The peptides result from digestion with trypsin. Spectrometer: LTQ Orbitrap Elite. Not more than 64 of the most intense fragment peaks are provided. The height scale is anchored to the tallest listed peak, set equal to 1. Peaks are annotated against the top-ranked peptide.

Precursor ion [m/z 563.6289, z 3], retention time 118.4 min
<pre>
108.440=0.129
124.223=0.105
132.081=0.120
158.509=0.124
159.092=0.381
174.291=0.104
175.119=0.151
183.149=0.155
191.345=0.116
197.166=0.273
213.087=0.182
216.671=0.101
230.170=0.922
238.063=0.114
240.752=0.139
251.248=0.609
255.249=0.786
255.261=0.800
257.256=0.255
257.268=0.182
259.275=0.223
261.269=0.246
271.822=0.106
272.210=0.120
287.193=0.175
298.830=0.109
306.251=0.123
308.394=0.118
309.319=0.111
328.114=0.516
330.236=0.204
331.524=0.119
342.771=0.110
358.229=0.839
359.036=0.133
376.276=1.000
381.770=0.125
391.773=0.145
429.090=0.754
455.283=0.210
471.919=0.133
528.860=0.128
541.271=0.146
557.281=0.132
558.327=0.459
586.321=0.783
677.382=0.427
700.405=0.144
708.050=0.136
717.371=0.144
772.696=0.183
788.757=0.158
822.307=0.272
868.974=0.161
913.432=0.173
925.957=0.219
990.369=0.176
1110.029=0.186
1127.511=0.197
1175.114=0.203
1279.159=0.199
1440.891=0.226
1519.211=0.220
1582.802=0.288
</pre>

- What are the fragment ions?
  - 376.276: y_1 +K[TMT6plex]
- 677.382: y_3 +DW
- 287.193: b_1 +[TMT6plex]-G
- 358.229: b_2 +A
- 455.283: b_3 +P
- 586.321: b_4 +M
- 913.432: b_7 +PDD
- 1127.511: b_9 +VD
- 330.236: a_2
- 558.327: a_4
- 328.114: internal-PDD
- 159.092: imm. W
- 230.170: whole tag

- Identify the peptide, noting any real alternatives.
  {"[TMT6plex]-GAPMPDDVDWK[TMT6plex]": "99%"}

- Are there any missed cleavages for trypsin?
  None present.